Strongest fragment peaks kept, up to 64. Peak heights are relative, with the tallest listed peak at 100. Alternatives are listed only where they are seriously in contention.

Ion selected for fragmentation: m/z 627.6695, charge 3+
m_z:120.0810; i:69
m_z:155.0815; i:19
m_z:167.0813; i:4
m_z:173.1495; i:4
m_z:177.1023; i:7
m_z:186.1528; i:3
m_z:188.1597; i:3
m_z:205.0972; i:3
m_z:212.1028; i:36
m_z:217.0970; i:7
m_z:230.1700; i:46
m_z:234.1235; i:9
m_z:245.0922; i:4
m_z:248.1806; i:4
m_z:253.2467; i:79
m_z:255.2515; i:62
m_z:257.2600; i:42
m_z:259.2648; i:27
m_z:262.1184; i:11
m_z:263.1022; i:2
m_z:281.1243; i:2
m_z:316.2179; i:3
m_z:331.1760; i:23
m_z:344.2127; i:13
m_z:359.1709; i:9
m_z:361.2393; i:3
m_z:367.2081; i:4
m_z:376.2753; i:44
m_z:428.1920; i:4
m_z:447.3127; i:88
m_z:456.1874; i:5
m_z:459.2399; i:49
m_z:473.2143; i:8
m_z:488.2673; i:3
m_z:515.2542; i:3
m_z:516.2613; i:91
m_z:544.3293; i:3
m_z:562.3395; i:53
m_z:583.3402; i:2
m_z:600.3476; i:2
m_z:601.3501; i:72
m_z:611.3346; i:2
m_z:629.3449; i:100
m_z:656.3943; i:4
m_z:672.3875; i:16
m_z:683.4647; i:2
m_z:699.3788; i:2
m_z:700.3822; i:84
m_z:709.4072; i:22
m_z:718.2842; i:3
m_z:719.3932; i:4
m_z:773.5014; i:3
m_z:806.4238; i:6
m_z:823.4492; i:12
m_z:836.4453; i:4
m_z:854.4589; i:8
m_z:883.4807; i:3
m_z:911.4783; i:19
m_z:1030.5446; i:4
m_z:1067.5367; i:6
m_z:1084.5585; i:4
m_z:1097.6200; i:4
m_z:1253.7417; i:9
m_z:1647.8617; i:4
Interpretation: (tmt)-NDGIAPGGFNFDAK(tmt) (0.99)
Modifications: a TMT 6/10/11-plex tag on the N-terminus and a TMT 6/10/11-plex tag on K14; Molecular formula: C79[13C]8H131N19[15N]2O25; Calculated mass: 1879.9834 Da; Mass error: +1.7 ppm; Bond coverage: 13 of 13; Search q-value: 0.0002; Protein's organism: Pisum sativum; Measured neutral mass: 1879.987 Da; Residues the ladder does not order: none
Fragment ions:
376.2753: y1+
447.3127: y2+
562.3395: y3+
709.4072: y4+
823.4492: y5+
1084.5585: y8+
344.2127: b1+
459.2399: b2+
516.2613: b3+
629.3449: b4+
700.3822: b5+
854.4589: b7+
911.4783: b8+
544.3293: y3-H2O+
806.4238: y5-NH3+
1067.5367: y8-NH3+
611.3346: b4-H2O+
836.4453: b7-H2O+
316.2179: a1+
488.2673: a3+
601.3501: a4+
672.3875: a5+
883.4807: a8+
155.0815: int PG
177.1023: int GF-CO
205.0972: int GF
212.1028: int PGG
234.1235: int FN-CO
262.1184: int FN
263.1022: int FD
359.1709: int PGGF
473.2143: int PGGFN
120.0810: imm(F)
230.1700: intact tag

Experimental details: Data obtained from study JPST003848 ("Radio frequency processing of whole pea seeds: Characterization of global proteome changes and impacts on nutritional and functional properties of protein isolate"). organism=Lathyrus oleraceus subsp. oleraceus. The sample: material: seed protein isolate. The peptides come from proteins digested with trypsin. Spectra were acquired on Q Exactive.